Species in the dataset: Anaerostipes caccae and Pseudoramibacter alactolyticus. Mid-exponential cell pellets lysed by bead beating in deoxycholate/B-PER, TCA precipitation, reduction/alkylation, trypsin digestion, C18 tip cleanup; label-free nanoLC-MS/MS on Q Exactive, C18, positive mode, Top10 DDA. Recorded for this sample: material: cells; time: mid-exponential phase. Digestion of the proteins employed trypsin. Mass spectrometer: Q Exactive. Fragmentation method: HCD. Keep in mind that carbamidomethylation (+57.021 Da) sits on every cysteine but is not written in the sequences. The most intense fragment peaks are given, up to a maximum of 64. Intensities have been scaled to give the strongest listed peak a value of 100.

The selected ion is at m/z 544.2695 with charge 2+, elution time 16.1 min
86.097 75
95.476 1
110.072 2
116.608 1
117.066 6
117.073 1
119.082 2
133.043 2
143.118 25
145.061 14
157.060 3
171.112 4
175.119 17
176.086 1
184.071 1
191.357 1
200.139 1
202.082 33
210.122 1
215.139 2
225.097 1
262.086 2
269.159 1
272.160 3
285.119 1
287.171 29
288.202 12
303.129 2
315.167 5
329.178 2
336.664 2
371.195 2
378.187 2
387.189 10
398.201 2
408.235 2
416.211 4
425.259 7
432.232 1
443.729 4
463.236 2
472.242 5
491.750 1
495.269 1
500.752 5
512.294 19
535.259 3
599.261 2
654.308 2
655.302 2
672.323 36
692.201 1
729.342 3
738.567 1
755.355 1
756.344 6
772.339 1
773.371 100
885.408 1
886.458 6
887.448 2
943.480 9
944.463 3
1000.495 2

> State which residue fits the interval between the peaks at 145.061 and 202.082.
The gap amounts to 57.021; the matching residue is glycine (G) at residue mass 57.021.

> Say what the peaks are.
773.37 y6, 86.10 imm L/I, 672.32 y5, 202.08 b3, 287.17 a4, 143.12 internal-GI-CO, 512.29 y4, 175.12 y1, 145.06 b2, 288.20 y2, 387.19 y6(2+), 943.48 y8, 425.26 y3, 886.46 y7, 117.07 a2, 756.34 y6-NH3, 315.17 b4, 500.75 y9(2+), 472.24 y8(2+), 416.21 b5, 171.11 internal-GI, 443.73 y7(2+), 272.16 internal-GIT, 535.26 parent-H2O(2+), 1000.50 y9, 336.66 y5(2+), 378.19 y6-H2O(2+), 398.20 b5-H2O, 110.07 imm H, 463.24 y8-H2O(2+), 408.24 y3-NH3, 655.30 y5-NH3, 654.31 y5-H2O, 133.04 imm C(cam), 262.09 internal-TC, 215.14 internal-IT, 755.36 y6-H2O, 184.07 b3-H2O, 491.75 y9-H2O(2+), 495.27 y4-NH3, 225.10 internal-SH

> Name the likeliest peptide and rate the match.
SGGITCSHLR, very strong, 99%